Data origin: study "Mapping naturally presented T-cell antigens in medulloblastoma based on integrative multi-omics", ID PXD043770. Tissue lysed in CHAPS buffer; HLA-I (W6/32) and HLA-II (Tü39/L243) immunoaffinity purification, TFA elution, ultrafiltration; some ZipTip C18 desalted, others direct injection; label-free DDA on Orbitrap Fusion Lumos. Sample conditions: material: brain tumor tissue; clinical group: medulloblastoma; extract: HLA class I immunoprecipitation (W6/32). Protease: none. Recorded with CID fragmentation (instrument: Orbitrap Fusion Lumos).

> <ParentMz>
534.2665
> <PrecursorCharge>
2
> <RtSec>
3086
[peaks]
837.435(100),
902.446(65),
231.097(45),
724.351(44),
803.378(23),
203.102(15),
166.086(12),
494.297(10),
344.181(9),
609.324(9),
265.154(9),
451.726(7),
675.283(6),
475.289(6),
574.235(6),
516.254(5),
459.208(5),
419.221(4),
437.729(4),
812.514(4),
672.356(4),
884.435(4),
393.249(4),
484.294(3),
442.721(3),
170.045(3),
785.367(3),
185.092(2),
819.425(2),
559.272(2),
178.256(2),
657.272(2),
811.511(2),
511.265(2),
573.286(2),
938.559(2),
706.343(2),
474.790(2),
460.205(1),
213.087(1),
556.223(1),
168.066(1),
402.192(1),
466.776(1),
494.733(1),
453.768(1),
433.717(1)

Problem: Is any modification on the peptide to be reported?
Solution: Nope.

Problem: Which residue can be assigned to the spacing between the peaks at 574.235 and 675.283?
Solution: The two peaks differ by 101.048; this matches threonine (T), residue mass 101.048.

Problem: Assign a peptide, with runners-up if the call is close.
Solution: TEIDDTKVF 99%

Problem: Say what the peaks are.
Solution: y1 (166.09), a2 (203.10), b2-H2O (213.09), b2 (231.10), y2 (265.15), b3 (344.18), y3 (393.25), b7 2+ (402.19), y7 2+ (419.22), b8-H2O 2+ (442.72), b8 2+ (451.73), b4 (459.21), DDTK internal (460.21), y4 (494.30), b5-H2O (556.22), b5 (574.24), y5 (609.32), b6-H2O (657.27), b6 (675.28), y6-H2O (706.34), y6 (724.35), b7-H2O (785.37), b7 (803.38), y7-H2O (819.43), y7 (837.44), b8-H2O (884.44), b8 (902.45)

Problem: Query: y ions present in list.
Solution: y1, y2, y3, y4, y5, y6 and y7.

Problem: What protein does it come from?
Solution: Disheveled-associated activator of morphogenesis 1 (DAAM1, Q9Y4D1), residues 629 to 637.

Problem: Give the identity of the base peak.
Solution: m/z 837.435 is y7: the last 7 residues (IDDTKVF), charge 1+.

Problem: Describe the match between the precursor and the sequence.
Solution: The computed m/z is 534.2664; the error is therefore +0.2 ppm.